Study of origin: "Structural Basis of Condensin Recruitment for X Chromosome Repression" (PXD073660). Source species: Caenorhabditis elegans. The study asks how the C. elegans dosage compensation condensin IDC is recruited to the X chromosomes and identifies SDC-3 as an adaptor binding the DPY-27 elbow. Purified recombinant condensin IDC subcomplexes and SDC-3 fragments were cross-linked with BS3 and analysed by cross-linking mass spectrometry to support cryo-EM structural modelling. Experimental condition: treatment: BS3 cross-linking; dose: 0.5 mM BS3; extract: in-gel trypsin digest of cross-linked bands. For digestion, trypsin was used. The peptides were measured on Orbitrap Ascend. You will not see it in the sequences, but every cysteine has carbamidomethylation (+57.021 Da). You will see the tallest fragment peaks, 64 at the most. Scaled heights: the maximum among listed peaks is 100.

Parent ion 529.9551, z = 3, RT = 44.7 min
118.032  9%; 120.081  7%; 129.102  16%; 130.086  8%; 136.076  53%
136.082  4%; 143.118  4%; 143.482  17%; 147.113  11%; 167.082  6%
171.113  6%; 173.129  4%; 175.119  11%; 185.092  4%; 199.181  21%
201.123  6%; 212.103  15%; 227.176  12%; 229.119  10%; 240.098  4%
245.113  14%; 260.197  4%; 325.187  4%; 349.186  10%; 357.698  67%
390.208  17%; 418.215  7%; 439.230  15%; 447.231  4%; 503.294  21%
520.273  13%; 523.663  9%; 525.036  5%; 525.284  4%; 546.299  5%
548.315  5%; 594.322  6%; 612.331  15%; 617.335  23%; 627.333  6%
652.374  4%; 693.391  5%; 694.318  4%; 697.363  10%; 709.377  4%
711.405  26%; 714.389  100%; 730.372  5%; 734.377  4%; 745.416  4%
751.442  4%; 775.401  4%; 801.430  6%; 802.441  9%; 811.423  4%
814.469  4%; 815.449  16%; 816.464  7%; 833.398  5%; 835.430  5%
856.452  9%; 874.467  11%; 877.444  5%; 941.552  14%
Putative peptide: [+42.0106]-VKNLDVYPNISQR (prob. 35%); else another sequence or form (prob. 65%)
Fragment assignments: 136.076 = Imm-Y, 173.129 = int(IS-CO), 175.119 = y1, 201.123 = int(IS), 212.103 = int(PN), 229.119 = int(LD), 325.187 = int(PNI), 349.186 = y6-NH3^2, 357.698 = y6^2, 390.208 = y3, 439.230 = y7^2, 503.294 = y4, 594.322 = b5-H2O, 612.331 = b5, 617.335 = y5, 693.391 = b6-H2O, 697.363 = y6-NH3, 711.405 = b6, 714.389 = y6, 856.452 = b7-H2O, 874.467 = b7, 877.444 = y7